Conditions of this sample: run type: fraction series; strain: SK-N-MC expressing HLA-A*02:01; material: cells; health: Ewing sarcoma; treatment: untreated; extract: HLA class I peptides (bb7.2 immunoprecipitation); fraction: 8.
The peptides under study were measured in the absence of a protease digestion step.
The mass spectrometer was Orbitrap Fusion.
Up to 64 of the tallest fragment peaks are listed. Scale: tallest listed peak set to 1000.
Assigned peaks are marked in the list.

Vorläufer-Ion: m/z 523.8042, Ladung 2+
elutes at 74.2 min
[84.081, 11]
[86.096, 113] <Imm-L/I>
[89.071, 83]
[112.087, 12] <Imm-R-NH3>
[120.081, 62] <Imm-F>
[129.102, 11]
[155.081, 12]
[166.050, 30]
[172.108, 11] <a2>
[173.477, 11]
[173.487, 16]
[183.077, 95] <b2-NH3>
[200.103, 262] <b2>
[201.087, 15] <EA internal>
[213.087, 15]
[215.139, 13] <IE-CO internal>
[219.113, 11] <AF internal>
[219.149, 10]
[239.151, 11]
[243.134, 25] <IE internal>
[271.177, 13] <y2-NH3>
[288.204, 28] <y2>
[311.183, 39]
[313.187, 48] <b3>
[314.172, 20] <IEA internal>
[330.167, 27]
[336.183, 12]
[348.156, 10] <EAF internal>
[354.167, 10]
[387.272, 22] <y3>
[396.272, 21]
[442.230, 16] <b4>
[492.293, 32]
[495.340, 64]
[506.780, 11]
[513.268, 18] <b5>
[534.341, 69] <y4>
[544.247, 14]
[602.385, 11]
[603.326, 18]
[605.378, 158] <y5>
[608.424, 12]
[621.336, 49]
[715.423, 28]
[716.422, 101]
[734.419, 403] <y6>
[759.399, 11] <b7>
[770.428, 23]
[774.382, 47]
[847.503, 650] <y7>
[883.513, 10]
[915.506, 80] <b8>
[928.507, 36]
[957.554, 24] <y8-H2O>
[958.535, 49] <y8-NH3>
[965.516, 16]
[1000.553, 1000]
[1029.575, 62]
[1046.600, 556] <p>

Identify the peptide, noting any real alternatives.
AQIEAFVRL
Confidence: 0.99
Alternative assignments: none in contention

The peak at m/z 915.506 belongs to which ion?
The ion observed at m/z 915.506 is b8. It represents the first 8 residues (AQIEAFVR), charge 1+.

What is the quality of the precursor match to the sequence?
m/z calculated: 523.8033. Resulting error: +1.7 ppm.